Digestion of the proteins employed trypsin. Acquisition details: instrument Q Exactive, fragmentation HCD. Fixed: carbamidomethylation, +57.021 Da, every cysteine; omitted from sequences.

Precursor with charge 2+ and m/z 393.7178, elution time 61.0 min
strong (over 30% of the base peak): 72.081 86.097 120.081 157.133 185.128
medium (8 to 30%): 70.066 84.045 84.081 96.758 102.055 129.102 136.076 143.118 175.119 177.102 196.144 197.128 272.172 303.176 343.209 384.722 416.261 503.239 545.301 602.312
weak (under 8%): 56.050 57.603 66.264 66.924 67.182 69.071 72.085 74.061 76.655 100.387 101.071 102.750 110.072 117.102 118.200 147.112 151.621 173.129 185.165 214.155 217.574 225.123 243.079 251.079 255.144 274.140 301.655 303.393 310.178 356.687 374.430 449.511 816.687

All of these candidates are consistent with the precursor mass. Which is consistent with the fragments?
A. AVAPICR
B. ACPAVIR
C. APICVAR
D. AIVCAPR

Select D (AIVCAPR). Matched b and y ions stand at 1 for A, 1 for B, 1 for C and 7 for D.

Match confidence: 0.95
Assignments: 70.066 = imm P | 72.081 = imm V | 86.097 = imm L/I | 157.133 = a2 | 175.119 = y1 | 185.128 = b2 | 255.144 = y2-NH3 | 272.172 = y2 | 301.655 = y5^2 | 343.209 = y3 | 503.239 = y4 | 602.312 = y5